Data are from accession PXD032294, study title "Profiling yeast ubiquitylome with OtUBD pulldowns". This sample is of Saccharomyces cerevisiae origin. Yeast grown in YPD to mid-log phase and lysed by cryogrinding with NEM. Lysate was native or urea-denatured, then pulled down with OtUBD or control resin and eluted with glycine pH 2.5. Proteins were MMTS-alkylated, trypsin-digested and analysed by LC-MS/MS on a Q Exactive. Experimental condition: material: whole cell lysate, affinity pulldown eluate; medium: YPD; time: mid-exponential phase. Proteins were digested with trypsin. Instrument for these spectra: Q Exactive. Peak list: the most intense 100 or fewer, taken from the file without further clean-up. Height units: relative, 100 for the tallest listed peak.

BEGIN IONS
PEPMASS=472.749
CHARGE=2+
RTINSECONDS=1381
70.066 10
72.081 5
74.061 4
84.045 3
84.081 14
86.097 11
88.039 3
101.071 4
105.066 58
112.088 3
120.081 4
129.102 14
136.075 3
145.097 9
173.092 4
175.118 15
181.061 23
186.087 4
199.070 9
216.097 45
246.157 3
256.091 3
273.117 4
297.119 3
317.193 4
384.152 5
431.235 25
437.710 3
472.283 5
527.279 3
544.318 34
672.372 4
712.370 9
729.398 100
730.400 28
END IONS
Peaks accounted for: 84.045 is immonium Q-NH3 | 86.097 is immonium L/I | 101.071 is immonium Q | 112.088 is immonium R-NH3 | 175.118 is y1 | 186.087 is QG internal | 199.070 is b2-NH3 | 216.097 is b2 | 246.157 is y2 | 256.091 is b3-NH3 | 273.117 is b3 | 317.193 is y3 | 384.152 is b4-NH3 | 431.235 is y4 | 544.318 is y5 | 672.372 is y6 | 712.370 is y7-NH3 | 729.398 is y7 | 730.400 is y7 M+1
Suggested sequence: SQGQINAAR
ID confidence: 99%
Lower-ranked matches: -
PTMs: none
Molecular formula: C37H65N15O14
Protein: Multiprotein-bridging factor 1 (MBF1, O14467)
Location: 28-36
Species: Saccharomyces cerevisiae
Precursor neutral mass: 943.483 Da
Residues whose order the peaks leave open: S1-Q2